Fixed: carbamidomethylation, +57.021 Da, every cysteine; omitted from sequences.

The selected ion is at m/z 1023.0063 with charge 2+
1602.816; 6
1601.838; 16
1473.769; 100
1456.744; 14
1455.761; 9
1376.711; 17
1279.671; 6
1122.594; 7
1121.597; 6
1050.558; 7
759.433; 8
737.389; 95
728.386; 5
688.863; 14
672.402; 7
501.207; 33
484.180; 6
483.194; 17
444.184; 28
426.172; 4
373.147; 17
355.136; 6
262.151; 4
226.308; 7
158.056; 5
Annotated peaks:
y14: 1473.769
y14^2+: 737.389
b5: 501.207
b4: 444.184
y13: 1376.711
b3: 373.147
b5-H2O: 483.194
y16: 1601.838
y14-NH3: 1456.744
y13^2+: 688.863
y14-H2O: 1455.761
y7: 759.433
y9: 1050.558
y10 M+1: 1122.594
y6: 672.402
b3-H2O: 355.136
y12: 1279.671
b5-NH3: 484.180
y10: 1121.597
y14-H2O^2+: 728.386
b1: 158.056
y2: 262.151
b4-H2O: 426.172
First choice: (+43.01)-NTNAGAPPGTAYQSPLSLSR
ID confidence: fairly confident
Also possible: nothing close
Theoretical neutral mass: 2043.9974 Da
Intensity explained: 97%
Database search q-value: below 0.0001
From protein: 2-oxoglutarate dehydrogenase complex component E1 (Ogdh, Q60597)
Position in protein: 82-101
Organism: Mus musculus
Measured neutral mass: 2043.998 Da
Stretches of unproven order: T2-N3, G9-T10, Y12-Q13, P15-L18, S19-R20

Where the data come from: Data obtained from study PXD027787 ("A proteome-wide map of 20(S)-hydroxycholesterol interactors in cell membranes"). Sample from Mus musculus. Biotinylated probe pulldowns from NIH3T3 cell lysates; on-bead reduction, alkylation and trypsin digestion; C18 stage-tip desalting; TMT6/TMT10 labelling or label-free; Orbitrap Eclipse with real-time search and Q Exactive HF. The sample: strain: NIH3T3; material: cell lysate; extract: biotinylated 20(S)-hydroxycholesterol probe pulldown. The sample was digested using trypsin. Fragmentation | HCD.